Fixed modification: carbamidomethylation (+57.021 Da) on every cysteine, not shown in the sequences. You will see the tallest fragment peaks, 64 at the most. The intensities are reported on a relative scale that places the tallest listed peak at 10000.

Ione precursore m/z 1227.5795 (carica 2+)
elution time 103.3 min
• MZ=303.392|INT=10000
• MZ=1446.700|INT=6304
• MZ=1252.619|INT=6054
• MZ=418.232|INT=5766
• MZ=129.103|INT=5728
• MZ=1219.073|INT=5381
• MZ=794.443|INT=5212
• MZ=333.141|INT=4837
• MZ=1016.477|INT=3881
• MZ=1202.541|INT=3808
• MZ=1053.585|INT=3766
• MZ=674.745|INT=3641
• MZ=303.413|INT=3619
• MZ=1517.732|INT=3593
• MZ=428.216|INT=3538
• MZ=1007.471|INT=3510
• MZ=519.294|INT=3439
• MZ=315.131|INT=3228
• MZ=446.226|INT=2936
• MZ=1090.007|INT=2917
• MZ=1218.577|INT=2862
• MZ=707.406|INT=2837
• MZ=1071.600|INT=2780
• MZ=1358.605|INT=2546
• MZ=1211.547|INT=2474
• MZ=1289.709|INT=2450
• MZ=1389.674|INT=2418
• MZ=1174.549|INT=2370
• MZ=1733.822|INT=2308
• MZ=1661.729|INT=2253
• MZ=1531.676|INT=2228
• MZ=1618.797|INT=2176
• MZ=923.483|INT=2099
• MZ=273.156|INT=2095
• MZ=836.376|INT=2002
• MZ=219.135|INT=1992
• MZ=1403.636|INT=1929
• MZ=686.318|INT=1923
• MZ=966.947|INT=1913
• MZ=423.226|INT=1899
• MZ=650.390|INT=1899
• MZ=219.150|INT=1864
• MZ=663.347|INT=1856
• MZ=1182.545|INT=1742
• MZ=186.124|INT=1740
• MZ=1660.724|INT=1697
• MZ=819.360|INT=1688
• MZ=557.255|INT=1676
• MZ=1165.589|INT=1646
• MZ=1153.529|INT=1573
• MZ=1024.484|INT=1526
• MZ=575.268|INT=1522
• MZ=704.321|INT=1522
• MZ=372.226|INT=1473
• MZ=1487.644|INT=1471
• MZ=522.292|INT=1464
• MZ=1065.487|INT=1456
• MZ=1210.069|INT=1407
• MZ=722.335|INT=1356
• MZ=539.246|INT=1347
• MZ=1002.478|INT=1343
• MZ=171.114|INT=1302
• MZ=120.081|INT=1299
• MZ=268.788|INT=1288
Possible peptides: {"TSSGIEFNTAGHSNQESGKVFGSL": "secure"}
Elemental formula: C104H160N30O39 | Precursor mass error: -0.6 ppm | Bond coverage: 19 of 23 | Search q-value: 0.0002 | Residues whose order the peaks leave open: T1-G4, S23-L24
Explained peaks: 120.081 (Imm-F) | 171.114 (internal GI) | 186.124 (internal GK) | 219.135 (y2) | 273.156 (internal SGK) | 315.131 (b4-H2O) | 333.141 (b4) | 372.226 (internal SGKV) | 418.232 (a5) | 423.226 (y4) | 428.216 (b5-H2O) | 446.226 (b5) | 522.292 (y5) | 557.255 (b6-H2O) | 575.268 (b6) | 650.390 (y6) | 704.321 (b7-H2O) | 707.406 (y7) | 722.335 (b7) | 794.443 (y8) | 819.360 (b8-NH3) | 836.376 (b8) | 923.483 (y9) | 966.947 (b19²⁺) | 1007.471 (b20-H2O²⁺) | 1016.477 (b20²⁺) | 1065.487 (b11) | 1090.007 (b21²⁺) | 1153.529 (b23-NH3²⁺) | 1165.589 (y11) | 1174.549 (a12) | 1202.541 (b12) | 1218.577 (parent-H2O²⁺) | 1219.073 (parent-NH3²⁺) | 1252.619 (y12) | 1389.674 (y13) | 1403.636 (b14) | 1446.700 (y14) | 1517.732 (y15) | 1531.676 (b15) | 1618.797 (y16) | 1660.724 (b16) | 1661.729 (b16 13C)

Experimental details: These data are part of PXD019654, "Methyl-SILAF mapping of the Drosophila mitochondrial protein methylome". Taxonomy: Drosophila melanogaster. Proteins were proteolysed with trypsin. Fragmented by HCD.